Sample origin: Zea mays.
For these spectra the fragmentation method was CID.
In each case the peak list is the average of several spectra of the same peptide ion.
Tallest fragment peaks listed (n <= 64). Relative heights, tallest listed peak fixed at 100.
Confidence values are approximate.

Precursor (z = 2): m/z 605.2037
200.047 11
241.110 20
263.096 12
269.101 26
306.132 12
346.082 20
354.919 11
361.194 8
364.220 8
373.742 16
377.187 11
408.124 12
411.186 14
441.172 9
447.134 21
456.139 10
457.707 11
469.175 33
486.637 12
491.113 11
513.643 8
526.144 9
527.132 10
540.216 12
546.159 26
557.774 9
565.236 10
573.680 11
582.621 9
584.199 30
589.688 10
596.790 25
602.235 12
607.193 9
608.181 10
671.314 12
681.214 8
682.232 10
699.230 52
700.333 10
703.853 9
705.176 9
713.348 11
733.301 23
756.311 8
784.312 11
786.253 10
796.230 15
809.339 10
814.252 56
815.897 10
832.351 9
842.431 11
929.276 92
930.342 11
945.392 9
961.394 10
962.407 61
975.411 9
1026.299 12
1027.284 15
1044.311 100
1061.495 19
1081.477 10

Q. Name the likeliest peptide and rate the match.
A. HMAEDDDDDF (confidence 0.99)

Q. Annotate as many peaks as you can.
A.
| m/z | ion |
|---|---|
| 1044.31 | b9 |
| 929.28 | b8 |
| 814.25 | b7 |
| 699.23 | b6 |
| 469.18 | b4 |
| 584.20 | b5 |
| 269.10 | b2 |
| 241.11 | a2 |
| 346.08 | internal DDD |
| 796.23 | b7-H2O |
| 263.10 | y2-H2O |
| 1026.30 | b9-H2O |
| 608.18 | y5-H2O |
| 786.25 | a7 |
| 456.14 | b8-H2O++ |
| 681.21 | b6-H2O |
| 513.64 | b9-H2O++ |

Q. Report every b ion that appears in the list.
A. b2, b4, b5, b6, b7, b8 and b9.